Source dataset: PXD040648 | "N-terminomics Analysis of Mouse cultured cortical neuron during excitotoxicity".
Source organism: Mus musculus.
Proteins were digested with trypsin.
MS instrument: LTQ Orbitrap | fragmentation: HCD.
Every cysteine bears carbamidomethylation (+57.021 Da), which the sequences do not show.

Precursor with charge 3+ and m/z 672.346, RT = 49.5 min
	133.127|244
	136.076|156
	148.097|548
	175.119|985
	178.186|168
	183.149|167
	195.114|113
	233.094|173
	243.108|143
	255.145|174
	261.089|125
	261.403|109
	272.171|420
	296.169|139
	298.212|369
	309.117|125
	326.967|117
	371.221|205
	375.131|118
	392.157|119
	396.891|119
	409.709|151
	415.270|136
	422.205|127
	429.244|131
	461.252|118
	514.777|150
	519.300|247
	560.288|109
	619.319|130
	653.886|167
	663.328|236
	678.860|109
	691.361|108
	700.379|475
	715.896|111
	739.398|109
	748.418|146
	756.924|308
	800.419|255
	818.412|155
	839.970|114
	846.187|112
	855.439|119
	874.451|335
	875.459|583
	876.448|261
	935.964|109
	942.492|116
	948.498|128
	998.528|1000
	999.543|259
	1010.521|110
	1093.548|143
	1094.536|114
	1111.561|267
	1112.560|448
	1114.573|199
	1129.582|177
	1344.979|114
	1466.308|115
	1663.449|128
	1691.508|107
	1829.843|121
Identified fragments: [(175.119, "y1 +R"), (800.419, "y8"), (998.528, "y10 +PT"), (700.379, "y14^2"), (756.924, "y15^2 +L"), (942.492, "y18^2 +ENQ"), (261.089, "b2 +ME"), (375.131, "b3 +N"), (1114.573, "b10"), (748.418, "y15-17^2"), (876.448, "b17-18^2"), (233.094, "a2")]
Sequence: MENQLSASK[Dimethyl]PTGGLPETAR, high
Elemental formula: C84H143N25O30S
Theoretical neutral mass: 2014.0153 Da
Intensity explained: 31%
Bond coverage: 9 of 18